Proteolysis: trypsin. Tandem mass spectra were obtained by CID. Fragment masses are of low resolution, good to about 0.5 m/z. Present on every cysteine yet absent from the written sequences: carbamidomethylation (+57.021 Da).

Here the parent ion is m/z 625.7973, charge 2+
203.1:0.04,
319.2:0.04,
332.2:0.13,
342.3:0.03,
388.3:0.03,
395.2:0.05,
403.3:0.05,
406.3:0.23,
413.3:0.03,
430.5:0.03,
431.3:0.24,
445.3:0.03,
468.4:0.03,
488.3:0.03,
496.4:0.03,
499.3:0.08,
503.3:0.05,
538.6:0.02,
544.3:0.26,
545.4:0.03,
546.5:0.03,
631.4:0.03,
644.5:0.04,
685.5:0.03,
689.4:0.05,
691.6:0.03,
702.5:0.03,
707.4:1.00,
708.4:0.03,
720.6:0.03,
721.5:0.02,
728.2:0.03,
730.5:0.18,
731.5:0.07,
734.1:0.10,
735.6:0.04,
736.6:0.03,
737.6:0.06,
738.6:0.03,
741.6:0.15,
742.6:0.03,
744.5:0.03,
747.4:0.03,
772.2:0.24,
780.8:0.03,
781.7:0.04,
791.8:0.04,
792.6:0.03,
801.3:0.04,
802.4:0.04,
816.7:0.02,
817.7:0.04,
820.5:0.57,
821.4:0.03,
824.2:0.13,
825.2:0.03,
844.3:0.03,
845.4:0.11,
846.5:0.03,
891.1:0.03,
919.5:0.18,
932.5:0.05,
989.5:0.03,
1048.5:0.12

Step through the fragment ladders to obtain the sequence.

The neutral mass is 1249.580 Da for the 2+ precursor at m/z 625.7973.

Take water plus a proton (19.018) as the start and read the y series from the C-terminus:
y 319.2: +300.2 = a mass that would fit H + Y, or N + W
y 406.3: +87.1 = S
y 707.4: +301.1 = a mass that would fit D + W
y 820.5: +113.1 = L/I
y 919.5: +99.0 = V
y 1048.5: +129.0 = E
The last y ion falls 202.1 short of MH+, which corresponds to a mass that would fit A + M, or D + S, or T + T

Here is the b series, read from the N-terminus and starting from a proton (1.007):
b 332.2: +331.2 = residues not identified by this step
b 431.3: +99.1 = V
b 544.3: +113.0 = L/I
b 730.5: +186.2 = W
b 845.4: +114.9 = D
b 932.5: +87.1 = S
b 989.5: +57.0 = G
Beyond the last b ion, up to the whole peptide (MH+, less water): 243.1 = a mass that would fit D + K/Q, or E + N, or G + W, or R + S

Sequence with mass gaps: <202.1>EVLWDSG<243.1>. Any L could be I.

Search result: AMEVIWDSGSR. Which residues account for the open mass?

Gap 202.1 -> AM (202.078)
Gap 243.1 -> SR (243.133)
Whole peptide: calculated 1249.576 Da, measured 1249.580.

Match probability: 0.99
What each peak is: 319.2: y3; 332.2: b3; 388.3: y4-H2O; 403.3: a4; 406.3: y4; 413.3: b4-H2O; 431.3: b4; 503.3: y5-H2O; 544.3: b5; 545.4: b5 13C; 689.4: y6-H2O; 707.4: y6; 708.4: y6 13C; 730.5: b6; 731.5: b6 13C; 820.5: y7; 821.4: y7 13C; 845.4: b7; 846.5: b7 13C; 919.5: y8; 932.5: b8; 989.5: b9; 1048.5: y9